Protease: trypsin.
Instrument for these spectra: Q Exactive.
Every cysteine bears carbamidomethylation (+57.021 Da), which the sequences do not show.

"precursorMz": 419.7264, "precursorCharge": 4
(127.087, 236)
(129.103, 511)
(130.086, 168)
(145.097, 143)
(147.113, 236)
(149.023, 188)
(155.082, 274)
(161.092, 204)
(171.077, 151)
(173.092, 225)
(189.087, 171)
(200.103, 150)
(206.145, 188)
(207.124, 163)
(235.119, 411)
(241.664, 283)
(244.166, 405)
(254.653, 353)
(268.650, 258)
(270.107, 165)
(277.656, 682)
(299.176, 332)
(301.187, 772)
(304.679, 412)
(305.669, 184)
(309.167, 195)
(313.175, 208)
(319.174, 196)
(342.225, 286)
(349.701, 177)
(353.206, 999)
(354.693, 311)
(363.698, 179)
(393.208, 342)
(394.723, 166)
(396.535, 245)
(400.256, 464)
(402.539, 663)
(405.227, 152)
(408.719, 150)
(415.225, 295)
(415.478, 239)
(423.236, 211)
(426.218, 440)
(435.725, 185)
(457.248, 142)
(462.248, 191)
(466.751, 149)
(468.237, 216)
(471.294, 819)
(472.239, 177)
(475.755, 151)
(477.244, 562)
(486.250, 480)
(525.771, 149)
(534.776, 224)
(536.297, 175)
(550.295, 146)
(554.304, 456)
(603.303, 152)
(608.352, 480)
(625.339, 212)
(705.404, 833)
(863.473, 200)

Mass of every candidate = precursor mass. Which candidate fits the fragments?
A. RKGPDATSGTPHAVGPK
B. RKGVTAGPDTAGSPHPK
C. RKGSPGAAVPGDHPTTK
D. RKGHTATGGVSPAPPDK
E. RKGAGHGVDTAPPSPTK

It's A: RKGPDATSGTPHAVGPK.

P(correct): 0.99
Fragment annotation:
internal-GP-CO	127.087
y1-H2O	129.103
y1-NH3	130.086
internal-AT-CO	145.097
y1	147.113
internal-GP	155.082
internal-TS-CO	161.092
internal-TS-H2O	171.077
internal-AT	173.092
internal-TS	189.087
internal-PH-CO	207.124
internal-PH	235.119
y2	244.166
b5-H2O++	268.650
internal-GPD	270.107
b5++	277.656
y3	301.187
y6++	304.679
b6++	313.175
b3	342.225
y7++	353.206
b7-H2O++	354.693
b7++	363.698
y8-H2O++	394.723
y4	400.256
b12+++	402.539
internal-PHAV	405.227
precursor-H2O++++	415.225
precursor-H2O++++ isotope	415.478
y9-H2O++	423.236
b13+++	426.218
b9++	435.725
internal-PHAVG	462.248
y10-H2O++	466.751
y5	471.294
y10++	475.755
b10-H2O++	477.244
b10++	486.250
b11-H2O++	525.771
b11++	534.776
b5-H2O	536.297
b5	554.304
b12++	603.303
y6	608.352
b6	625.339
y7	705.404
y9	863.473